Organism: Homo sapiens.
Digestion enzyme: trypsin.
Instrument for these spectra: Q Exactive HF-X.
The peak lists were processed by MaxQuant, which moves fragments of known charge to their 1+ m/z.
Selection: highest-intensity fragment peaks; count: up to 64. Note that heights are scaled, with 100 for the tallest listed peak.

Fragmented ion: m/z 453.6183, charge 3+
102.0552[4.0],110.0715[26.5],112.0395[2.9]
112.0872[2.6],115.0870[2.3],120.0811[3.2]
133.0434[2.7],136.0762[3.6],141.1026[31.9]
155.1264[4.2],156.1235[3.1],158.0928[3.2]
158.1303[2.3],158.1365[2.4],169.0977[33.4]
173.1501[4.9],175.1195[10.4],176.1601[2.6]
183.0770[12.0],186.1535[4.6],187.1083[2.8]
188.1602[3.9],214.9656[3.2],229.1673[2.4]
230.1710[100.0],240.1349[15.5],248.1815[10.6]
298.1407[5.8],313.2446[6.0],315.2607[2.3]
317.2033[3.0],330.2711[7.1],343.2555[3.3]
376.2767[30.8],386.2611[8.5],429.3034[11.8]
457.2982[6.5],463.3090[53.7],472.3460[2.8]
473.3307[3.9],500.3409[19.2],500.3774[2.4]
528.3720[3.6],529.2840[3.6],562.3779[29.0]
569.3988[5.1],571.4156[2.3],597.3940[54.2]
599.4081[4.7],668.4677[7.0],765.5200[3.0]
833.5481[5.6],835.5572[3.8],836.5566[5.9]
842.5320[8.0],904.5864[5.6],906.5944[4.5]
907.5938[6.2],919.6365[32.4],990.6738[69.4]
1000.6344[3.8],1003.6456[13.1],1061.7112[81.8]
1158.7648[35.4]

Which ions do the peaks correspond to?
230.1710 [intact tag] | 1061.7112 [y_6] | 990.6738 [y_5] | 597.3940 [internal PAAK[TMT6plex]] | 463.3090 [y_2] | 1158.7648 [y_7] | 169.0977 [internal AP] | 919.6365 [y_4] | 141.1026 [internal AP-CO] | 376.2767 [y_1] | 562.3779 [y_3] | 500.3409 [internal AAK[TMT6plex]] | 240.1349 [internal APA] | 183.0770 [b_2-H2O] | 429.3034 [internal AK[TMT6plex]] | 298.1407 [b_3] | 599.4081 [internal AAK[TMT6plex]V] | 102.0552 [a_1] | 528.3720 [internal AK[TMT6plex]V] | 187.1083 [internal VS]

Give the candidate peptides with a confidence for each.
[Acetyl]-SAPAAK[TMT6plex]VSK[TMT6plex]
Confidence: 99%
Could also be: none found